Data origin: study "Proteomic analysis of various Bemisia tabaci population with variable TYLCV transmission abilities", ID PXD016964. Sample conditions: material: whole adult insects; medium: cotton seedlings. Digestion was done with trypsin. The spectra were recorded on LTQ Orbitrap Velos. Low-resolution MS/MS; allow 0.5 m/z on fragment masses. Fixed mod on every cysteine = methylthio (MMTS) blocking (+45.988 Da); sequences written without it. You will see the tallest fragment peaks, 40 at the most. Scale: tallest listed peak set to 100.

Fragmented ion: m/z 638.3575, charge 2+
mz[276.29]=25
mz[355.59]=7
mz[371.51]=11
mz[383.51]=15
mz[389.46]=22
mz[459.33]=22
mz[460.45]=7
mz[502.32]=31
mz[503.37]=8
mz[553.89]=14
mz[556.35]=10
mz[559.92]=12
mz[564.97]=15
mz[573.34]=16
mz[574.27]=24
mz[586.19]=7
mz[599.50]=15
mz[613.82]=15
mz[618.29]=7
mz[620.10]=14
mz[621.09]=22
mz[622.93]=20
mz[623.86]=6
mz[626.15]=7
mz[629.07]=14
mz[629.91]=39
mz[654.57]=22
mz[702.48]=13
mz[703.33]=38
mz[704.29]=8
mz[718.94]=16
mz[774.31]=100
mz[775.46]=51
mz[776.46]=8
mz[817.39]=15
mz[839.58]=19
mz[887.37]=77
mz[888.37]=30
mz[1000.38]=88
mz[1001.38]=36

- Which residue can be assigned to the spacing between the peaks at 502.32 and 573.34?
  Spacing 71.02 -> alanine (A), residue mass 71.04.

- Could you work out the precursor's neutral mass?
  From (m/z − 1.00728) × 2 we get 1274.700 Da.

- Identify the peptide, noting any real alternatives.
  FKLIAEDVQGR (firm, 99%)

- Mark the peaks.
  - b(2), 276.29
- y(4), 459.33
- y(4) iso1, 460.45
- b(4), 502.32
- b(4) iso1, 503.37
- y(10)^2+, 564.97
- b(5), 573.34
- y(5), 574.27
- b(6), 702.48
- y(6), 703.33
- y(6) iso1, 704.29
- y(7), 774.31
- y(7) iso1, 775.46
- b(7), 817.39
- y(8), 887.37
- y(8) iso1, 888.37
- y(9), 1000.38
- y(9) iso1, 1001.38

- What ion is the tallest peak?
  The peak at m/z 774.31 is y(7): the last 7 residues (AEDVQGR), charge 1+.

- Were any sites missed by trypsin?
  1 found, after K2.

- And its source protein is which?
  Small ribosomal subunit protein eS1 (BEMITA_LOCUS1929, A0A9P0EZI5), residues 87 to 97 (other genes whose proteins hold it: 1).